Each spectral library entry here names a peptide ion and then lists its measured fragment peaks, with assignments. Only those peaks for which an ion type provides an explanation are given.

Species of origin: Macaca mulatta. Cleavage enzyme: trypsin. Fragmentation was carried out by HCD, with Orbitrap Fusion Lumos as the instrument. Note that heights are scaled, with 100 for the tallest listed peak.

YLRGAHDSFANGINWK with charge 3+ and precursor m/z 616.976
159.092 59 immonium W
285.156 13 internal NGI
333.193 31 y2
349.690 41 b6++
407.204 84 b7++
430.210 12 y3-NH3
441.716 36 b8-H2O++
447.236 41 y3
450.721 100 b8++
510.257 37 y9-NH3++
515.252 18 b9-H2O++
524.255 27 b9++
559.774 25 b10++
561.316 22 b5
610.968 12 p-H2O+++
611.305 27 p-NH3+++
645.306 47 b12++
698.371 23 b6
731.385 46 y6
758.872 19 b14++
802.421 59 y7
949.490 39 y8
1036.521 26 y9
1151.554 14 y10
Est. probability: 99%

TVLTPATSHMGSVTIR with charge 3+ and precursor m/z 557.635
169.097 9 internal PA
173.128 100 a2
175.119 8 y1
201.124 34 b2
628.826 92 y12++
632.377 16 y6
679.351 23 y13++
679.851 26 y13++ iso1
735.887 17 y14++
736.387 20 y14++ iso1
763.412 14 y7
987.504 18 y9
1088.539 10 y10
Est. probability: 99%

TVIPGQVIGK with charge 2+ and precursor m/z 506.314
129.103 6 y1-H2O
173.129 63 a2
201.124 72 b2
283.141 10 internal PGQ
314.209 6 b3
317.220 5 y3
349.715 27 y7++
382.210 16 internal PGQV
406.257 7 y8++
416.289 3 y4
495.294 16 internal PGQVI
601.369 7 y6
698.422 100 y7
811.505 25 y8
Est. probability: 99%

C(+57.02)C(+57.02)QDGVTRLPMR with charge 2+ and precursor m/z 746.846
133.043 4 a1
175.119 22 y1
321.069 9 b2
386.187 7 y3-NH3
403.213 15 y3
449.128 3 b3
465.272 100 y8++
516.299 8 y4
564.156 9 b4
586.816 3 y10++
655.372 3 y5-NH3
737.840 11 p-H2O++
738.335 37 p-NH3++
756.419 14 y6-NH3
773.443 2 y6
855.490 3 y7-NH3
912.510 9 y8-NH3
929.537 9 y8
977.400 6 b8
1027.536 11 y9-NH3
1062.484 4 a9
1090.481 8 b9
1155.593 8 y10-NH3
1290.573 7 a11
1318.569 11 b11
Est. probability: 99%

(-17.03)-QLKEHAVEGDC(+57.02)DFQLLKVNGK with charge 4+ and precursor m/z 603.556
318.177 49 y3
417.244 44 y4
545.344 63 y5
599.060 38 p-H2O++++
599.301 37 p-NH3++++
619.331 46 b5
658.423 44 y6
683.299 100 b12++
747.377 58 y13++
756.826 36 b13++
771.512 69 y7
811.909 36 y14++
Est. probability: 99%